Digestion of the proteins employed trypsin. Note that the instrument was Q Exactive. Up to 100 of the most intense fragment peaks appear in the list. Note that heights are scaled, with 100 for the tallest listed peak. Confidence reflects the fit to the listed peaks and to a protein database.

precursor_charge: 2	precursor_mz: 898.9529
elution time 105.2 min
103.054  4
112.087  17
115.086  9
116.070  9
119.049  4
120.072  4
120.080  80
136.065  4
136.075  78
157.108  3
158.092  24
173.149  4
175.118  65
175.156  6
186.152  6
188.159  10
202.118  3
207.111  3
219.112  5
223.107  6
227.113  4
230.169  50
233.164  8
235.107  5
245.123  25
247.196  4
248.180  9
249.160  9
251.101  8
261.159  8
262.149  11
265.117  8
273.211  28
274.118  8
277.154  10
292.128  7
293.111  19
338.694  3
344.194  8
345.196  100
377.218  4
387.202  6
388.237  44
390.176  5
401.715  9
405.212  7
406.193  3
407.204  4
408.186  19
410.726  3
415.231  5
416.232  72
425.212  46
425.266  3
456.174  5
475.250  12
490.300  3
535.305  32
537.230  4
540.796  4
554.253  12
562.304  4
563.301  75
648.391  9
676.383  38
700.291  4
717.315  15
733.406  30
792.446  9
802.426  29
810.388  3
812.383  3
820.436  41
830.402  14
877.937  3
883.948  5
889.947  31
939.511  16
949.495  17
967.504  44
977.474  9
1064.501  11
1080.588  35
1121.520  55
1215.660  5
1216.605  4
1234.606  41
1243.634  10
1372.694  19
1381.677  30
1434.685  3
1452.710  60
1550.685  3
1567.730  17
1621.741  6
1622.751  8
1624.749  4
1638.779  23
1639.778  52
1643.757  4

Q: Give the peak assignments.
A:
112.09 immonium R-NH3
120.08 immonium F
136.08 immonium Y
157.11 y1-H2O
158.09 y1-NH3
175.12 y1
207.11 int SF-CO
219.11 int AF
223.11 int YS-CO
230.17 tag ion
233.16 int FL-CO
235.11 int SF
245.12 y2-NH3
249.16 int LY-CO
251.10 int YS
261.16 int FL
262.15 y2
265.12 int YE-CO
274.12 int GSF-H2O
277.15 int LY
292.13 int GSF
293.11 int YE
345.20 b1
388.24 a2
405.21 int FLGS
406.19 int LYE
407.20 y3-H2O
408.19 y3-NH3
416.23 b2
425.21 y3
456.17 int YEY
535.31 a3
537.23 y4-NH3
554.25 y4
563.30 b3
648.39 a4
676.38 b4
700.29 y5-NH3
717.32 y5
733.41 b5
792.45 a6
802.43 b6-H2O
812.38 y6-H2O
820.44 b6
830.40 y6
889.95 p-H2O(2+)
939.51 a7
949.50 b7-H2O
967.50 b7
977.47 y7
1064.50 y8
1080.59 b8
1121.52 y9
1234.61 y10
1372.69 b10
1381.68 y11
1452.71 y12

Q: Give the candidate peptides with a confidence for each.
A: [TMT6plex]-DAFLGSFLYEYSR
Conf.: good
Alternative assignments: -

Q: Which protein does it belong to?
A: Albumin (ALB, P02769), residues 347 to 359.

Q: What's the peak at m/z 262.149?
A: The m/z 262.149 peak is y2, meaning the last 2 residues (SR), charge 1+.